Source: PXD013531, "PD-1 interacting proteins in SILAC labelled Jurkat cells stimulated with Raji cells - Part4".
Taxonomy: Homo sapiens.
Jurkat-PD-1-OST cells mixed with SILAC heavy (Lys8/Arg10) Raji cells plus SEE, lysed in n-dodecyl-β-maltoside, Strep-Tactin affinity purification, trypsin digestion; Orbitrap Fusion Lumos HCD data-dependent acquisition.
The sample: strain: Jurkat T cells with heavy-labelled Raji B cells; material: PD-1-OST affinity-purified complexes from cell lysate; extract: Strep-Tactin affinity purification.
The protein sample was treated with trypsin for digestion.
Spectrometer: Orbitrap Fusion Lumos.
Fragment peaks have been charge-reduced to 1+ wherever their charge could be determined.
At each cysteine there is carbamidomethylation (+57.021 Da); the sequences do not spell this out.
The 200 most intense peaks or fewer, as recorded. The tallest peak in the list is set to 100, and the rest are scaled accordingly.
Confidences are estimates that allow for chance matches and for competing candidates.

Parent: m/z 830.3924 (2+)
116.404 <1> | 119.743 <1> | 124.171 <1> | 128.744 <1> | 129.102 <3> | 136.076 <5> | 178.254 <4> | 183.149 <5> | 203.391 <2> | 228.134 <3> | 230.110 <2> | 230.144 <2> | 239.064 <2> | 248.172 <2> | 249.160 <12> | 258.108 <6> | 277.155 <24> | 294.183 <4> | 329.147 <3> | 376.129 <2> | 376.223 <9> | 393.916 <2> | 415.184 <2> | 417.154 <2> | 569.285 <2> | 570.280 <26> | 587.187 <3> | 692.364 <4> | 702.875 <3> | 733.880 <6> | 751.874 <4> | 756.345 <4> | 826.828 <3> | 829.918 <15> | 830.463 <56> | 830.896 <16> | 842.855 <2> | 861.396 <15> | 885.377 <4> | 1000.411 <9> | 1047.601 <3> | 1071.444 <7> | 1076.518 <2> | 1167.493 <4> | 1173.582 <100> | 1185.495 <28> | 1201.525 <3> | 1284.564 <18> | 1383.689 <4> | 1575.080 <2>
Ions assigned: y5 = 570.280, y7 = 756.345, y9 = 1000.411, y10 = 1071.444, y11 = 1185.495, y12 = 1284.564, b2 = 277.155, b3 = 376.223, y11-H2O = 1167.493, a2 = 249.160, Y immonium = 136.076
Call: YLVVNADEGEPGTCK[+8.0142] (firm)
PTMs: a heavy SILAC label on K15 | Precursor mass error: +0.1 ppm | Bonds covered: 7 of 14 | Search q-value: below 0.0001 | From protein: NADH dehydrogenase [ubiquinone] flavoprotein 1, mitochondrial (NDUFV1, P49821) | Residues: 112-126 | Precursor neutral mass: 1658.770 Da | Order not shown by the fragments: Y1-L2, D7-E8, G9-E10, P11-K15